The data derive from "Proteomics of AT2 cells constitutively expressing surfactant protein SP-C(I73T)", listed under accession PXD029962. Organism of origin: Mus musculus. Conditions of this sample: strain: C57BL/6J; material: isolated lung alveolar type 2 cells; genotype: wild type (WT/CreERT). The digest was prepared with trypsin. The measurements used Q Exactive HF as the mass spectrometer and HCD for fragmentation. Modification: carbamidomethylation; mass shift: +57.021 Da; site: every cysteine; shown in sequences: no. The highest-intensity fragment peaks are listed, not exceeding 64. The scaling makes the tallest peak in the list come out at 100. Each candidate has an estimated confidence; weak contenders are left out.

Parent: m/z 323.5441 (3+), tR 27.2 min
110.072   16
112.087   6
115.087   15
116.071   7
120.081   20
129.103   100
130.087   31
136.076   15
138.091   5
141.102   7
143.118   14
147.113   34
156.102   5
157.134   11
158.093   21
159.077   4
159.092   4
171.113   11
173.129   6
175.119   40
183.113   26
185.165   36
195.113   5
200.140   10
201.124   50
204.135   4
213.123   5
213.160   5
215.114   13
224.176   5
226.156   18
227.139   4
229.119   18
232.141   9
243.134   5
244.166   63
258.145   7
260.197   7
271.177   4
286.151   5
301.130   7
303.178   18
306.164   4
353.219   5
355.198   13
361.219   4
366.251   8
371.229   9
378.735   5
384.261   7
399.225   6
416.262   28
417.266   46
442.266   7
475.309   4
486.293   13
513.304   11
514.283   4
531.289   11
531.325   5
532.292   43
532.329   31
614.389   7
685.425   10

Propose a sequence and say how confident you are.
LVAAKLEPK - 99%

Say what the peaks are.
147.113  y1
244.166  y2
486.293  y4
614.389  y5
685.425  y6
378.735  y7(2+)
213.160  b2
129.103  y1-H2O
130.087  y1-NH3
226.156  y2-H2O
227.139  y2-NH3
355.198  y3-H2O
185.165  a2
271.177  internal-AAK
353.219  internal-KLE-H2O
371.229  internal-KLE
384.261  internal-AAKL
442.266  internal-AKLE

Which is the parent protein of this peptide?
Transmembrane 9 superfamily member 2 (Tm9sf2, P58021), residues 229 to 237.